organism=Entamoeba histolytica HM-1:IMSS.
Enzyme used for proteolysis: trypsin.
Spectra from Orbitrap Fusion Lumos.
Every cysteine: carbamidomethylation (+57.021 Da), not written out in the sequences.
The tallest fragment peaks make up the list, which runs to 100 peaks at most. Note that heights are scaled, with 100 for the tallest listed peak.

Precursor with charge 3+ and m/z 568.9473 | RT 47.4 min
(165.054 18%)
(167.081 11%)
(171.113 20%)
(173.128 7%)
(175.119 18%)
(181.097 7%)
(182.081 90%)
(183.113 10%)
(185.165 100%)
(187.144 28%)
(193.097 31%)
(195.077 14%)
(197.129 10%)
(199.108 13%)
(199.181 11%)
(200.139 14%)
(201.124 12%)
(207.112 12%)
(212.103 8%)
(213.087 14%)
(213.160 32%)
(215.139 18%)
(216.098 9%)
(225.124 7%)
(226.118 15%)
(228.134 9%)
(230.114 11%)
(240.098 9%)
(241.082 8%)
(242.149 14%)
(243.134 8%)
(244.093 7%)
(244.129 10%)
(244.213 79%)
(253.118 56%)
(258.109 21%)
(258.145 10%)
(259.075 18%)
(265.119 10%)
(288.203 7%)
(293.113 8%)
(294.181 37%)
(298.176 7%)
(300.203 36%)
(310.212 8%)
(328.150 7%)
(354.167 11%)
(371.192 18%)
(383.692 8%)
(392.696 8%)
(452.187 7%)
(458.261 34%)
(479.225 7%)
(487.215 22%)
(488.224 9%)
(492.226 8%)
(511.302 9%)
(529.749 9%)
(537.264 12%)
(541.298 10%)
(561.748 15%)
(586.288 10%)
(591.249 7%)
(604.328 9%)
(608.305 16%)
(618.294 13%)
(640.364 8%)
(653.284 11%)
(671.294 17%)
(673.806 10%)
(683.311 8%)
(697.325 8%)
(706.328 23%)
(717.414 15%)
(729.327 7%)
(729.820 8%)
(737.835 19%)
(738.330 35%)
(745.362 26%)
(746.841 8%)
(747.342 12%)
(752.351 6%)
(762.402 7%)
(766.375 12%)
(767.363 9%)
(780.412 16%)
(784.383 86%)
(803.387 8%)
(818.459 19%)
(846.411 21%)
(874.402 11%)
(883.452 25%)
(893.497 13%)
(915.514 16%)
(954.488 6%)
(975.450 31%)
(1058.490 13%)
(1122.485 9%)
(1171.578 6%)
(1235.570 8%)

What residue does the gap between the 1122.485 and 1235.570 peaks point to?
Spacing 113.085 -> leucine or isoleucine (L/I), residue mass 113.084.

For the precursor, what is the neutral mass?
Multiplying (m/z − 1.00728) by 3 gives a neutral mass of 1703.820 Da.

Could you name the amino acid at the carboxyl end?
K, lysine.

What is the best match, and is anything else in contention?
{"VLQELM(+15.99)TEHANEFK": "99%"}

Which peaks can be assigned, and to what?
185.165 [a2+]; 213.160 [b2+]; 294.181 [y2+]; 371.192 [int(LQE)]; 452.187 [int(EHAN)]; 479.225 [y8-H2O++]; 488.224 [y8++]; 529.749 [y9-CH4SO++]; 537.264 [y4+]; 561.748 [y9++]; 586.288 [y10-CH4SO++]; 608.305 [y5+]; 618.294 [y10++]; 673.806 [y11-H2O++]; 697.325 [b12-H2O++]; 706.328 [b12++]; 737.835 [y12-H2O++]; 738.330 [y12-NH3++]; 745.362 [y6+]; 746.841 [y12++]; 747.342 [y12++ isotope]; 803.387 [y13++]; 874.402 [y7+]; 975.450 [y8+]; 1058.490 [y9-CH4SO+]; 1122.485 [y9+]; 1171.578 [y10-CH4SO+]; 1235.570 [y10+]

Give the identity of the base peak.
m/z 185.165 is a2+: the first 2 residues (VL), charge 1+, minus CO.